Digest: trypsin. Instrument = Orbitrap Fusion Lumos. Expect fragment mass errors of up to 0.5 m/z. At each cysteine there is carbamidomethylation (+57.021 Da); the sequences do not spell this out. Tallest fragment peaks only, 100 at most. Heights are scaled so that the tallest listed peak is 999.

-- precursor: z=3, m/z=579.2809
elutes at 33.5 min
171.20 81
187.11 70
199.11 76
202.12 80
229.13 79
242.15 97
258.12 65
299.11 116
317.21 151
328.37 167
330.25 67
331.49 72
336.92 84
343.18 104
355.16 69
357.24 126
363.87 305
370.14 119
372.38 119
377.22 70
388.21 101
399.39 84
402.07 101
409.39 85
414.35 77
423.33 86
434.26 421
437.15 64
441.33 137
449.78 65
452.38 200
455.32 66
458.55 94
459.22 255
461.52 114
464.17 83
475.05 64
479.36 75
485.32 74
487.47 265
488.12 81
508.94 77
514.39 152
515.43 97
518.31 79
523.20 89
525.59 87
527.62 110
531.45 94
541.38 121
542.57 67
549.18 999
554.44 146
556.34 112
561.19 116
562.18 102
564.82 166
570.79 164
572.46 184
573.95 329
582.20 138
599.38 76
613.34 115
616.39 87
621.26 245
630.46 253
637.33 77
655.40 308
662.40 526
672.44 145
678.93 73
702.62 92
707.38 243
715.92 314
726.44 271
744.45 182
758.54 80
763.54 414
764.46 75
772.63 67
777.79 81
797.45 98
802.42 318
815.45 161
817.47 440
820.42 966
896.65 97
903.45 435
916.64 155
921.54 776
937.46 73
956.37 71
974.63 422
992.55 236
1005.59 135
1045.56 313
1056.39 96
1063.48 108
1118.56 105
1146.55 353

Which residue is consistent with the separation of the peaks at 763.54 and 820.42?
The observed gap, 56.88, agrees with the residue mass of glycine (G), 57.02.

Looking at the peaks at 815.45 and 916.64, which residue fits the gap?
That is a gap of 101.19, so it matches threonine (T) (residue mass 101.05).

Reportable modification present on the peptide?
No reportable modification.

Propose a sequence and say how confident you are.
SGGDAALTAATGTLDGMAR
Certainty: secure, 99%

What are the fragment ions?
202.12 (b3); 229.13 (y2-NH3); 317.21 (b4); 363.87 (b9-H2O^2); 377.22 (y3); 388.21 (b5); 399.39 (b10-H2O^2); 434.26 (y4); 449.78 (b11-H2O^2); 459.22 (b6); 461.52 (y9^2); 487.47 (b12^2); 549.18 (y5); 572.46 (b7); 655.40 (b8-H2O); 662.40 (y6); 726.44 (b9-H2O); 744.45 (b9); 763.54 (y7); 764.46 (y7+i); 797.45 (b10-H2O); 802.42 (y8-H2O); 815.45 (b10); 820.42 (y8); 916.64 (b11); 921.54 (y9); 992.55 (y10)

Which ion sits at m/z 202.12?
The signal at m/z 202.12 is annotated b3: the first 3 residues (SGG), charge 1+.

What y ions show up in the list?
y3, y4, y5, y6, y7, y8, y9 and y10.

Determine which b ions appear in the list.
b3, b4, b5, b6, b7, b9, b10, b11 and b12.

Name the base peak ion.
m/z 549.18 is y5: the last 5 residues (DGMAR), charge 1+.